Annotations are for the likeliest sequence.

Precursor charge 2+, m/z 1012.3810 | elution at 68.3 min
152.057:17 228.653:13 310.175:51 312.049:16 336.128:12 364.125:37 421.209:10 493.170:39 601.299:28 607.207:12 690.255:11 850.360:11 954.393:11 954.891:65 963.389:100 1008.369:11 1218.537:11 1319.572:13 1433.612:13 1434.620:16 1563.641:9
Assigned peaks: {"310.18": "y2", "601.30": "y4", "1218.54": "y10", "1319.57": "y11", "1433.61": "y12", "850.36": "y14++", "421.21": "y3-NH3", "364.13": "b3-H3PO4", "493.17": "b4-H3PO4", "607.21": "b5-H3PO4", "1008.37": "b9-H3PO4", "963.39": "parent-H3PO4++", "1434.62": "y12 isotope"}
Best hit: [+42.0106]-S[+79.9663]DHENTGENTSEYQYK [very strong]
Modified residues: acetylation on the N-terminus and phosphorylation on S1; Chemical formula: C80H115N22O38P; Calculated monoisotopic mass: 2022.7480 Da; Intensity explained: 69%; Taxon: Caenorhabditis elegans; Precursor neutral mass: 2022.747 Da

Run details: Taxonomy: Caenorhabditis elegans. The sample: material: whole animals, neuronal proteins labelled by TurboID; genotype: pkc-1(nj3) loss of function; pan-neuronal TurboID; time: young adult; extract: streptavidin-enriched proteins, phosphopeptides. Cleaved with trypsin. MS/MS on Q Exactive HF, fragmentation by HCD.